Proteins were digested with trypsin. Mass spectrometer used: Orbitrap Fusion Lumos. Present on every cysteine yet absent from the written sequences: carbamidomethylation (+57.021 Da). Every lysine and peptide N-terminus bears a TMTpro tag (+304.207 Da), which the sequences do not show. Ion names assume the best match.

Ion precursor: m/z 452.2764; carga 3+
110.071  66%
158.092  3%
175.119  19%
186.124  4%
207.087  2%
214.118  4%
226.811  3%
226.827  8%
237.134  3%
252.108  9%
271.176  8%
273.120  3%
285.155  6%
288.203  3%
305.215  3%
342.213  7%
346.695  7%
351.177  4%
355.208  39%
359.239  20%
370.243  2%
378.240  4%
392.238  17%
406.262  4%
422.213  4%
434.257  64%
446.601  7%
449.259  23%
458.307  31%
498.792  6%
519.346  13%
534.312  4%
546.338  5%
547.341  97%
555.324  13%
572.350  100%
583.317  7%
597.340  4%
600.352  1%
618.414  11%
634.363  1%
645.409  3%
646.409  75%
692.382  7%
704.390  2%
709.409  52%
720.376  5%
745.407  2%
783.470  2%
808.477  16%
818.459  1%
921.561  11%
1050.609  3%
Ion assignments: 572.350 is y5; 547.341 is b2; 646.409 is b3; 110.071 is immonium H; 434.257 is b1; 709.409 is y6; 355.208 is y6^2; 458.307 is y4; 449.259 is b5^2; 359.239 is y3; 175.119 is y1; 392.238 is b4^2; 808.477 is y7; 519.346 is a2; 555.324 is y5-NH3; 618.414 is a3; 921.561 is y8; 252.108 is internal HN; 271.176 is y2-NH3; 692.382 is y6-NH3; 342.213 is y3-NH3; 446.601 is prec-NH3^3; 346.695 is y6-NH3^2; 498.792 is b6^2; 285.155 is internal NVA; 214.118 is internal NV; 422.213 is internal HNVA; 406.262 is a1; 534.312 is b7^2; 186.124 is internal NV-CO; 351.177 is internal VHN; 288.203 is y2; 158.092 is y1-NH3; 305.215 is tag ion; 237.134 is internal VH; 783.470 is b4
Peptide matches:
1) ELVHNVALR (near certain)
PTMs: only the fixed ones
Explained intensity: 93%